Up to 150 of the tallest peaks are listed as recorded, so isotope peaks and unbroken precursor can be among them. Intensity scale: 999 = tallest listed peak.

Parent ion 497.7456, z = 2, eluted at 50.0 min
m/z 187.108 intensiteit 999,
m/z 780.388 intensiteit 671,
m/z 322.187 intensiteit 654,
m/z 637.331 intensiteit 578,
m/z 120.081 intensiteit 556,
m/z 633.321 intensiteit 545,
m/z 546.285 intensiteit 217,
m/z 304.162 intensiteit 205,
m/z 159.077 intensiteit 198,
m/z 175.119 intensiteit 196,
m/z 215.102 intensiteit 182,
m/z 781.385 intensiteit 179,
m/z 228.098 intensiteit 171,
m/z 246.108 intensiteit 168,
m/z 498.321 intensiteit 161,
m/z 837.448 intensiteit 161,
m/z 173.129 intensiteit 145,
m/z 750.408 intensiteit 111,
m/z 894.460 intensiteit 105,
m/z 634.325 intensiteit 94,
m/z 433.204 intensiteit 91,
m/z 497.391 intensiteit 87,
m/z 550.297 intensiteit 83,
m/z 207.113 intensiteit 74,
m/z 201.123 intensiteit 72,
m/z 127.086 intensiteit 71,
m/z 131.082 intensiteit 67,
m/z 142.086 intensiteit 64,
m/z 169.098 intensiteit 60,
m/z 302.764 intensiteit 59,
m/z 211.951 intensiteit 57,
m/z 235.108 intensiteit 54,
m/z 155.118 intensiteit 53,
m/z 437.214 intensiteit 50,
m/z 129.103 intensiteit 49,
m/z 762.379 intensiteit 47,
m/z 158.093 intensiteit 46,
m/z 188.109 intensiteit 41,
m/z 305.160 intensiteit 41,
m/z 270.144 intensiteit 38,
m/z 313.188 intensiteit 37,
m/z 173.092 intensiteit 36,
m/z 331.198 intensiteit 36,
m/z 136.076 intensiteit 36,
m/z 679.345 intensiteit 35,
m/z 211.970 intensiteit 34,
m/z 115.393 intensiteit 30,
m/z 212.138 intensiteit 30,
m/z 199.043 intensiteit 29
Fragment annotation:
mz,ion
175.119,y1 +R
304.162,y2 +E
433.204,y3 +E
546.285,y4 +L
633.321,y5 +S
780.388,y6 +F
215.102,b2 +DV
158.093,y1-NH3
762.379,y6-H2O
187.108,a2
173.129,internal SL-CO
201.123,internal SL
207.113,internal FS-CO
235.108,internal FS
120.081,imm F
188.109,a2 isotope
634.325,y5 isotope
781.385,y6 isotope
Best match: DVFSLEER
Assignment confidence: very strong
Competing matches: none
PTMs: none
Precursor error: -0.1 ppm
Intensity explained: 57%
Bond coverage: 6 of 7
Taxon: Rattus norvegicus
Measured neutral mass: 993.477 Da
Stretches of unproven order: D1-V2
Likely co-fragmented peptide: TGSISLDFR (2+, m/z 498.26): b2 159.077, b3 246.108, y2 322.187, y3 437.214, y4 550.297, y5 637.331, y7 837.448

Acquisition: The study covers Mus musculus and Rattus norvegicus. Experimental condition: genotype: T178B knockdown (shRNA); treatment: affinity purification with anti-PTPRS; method: Q Exactive HF-X, HCD top25. Proteins were cut into peptides with trypsin.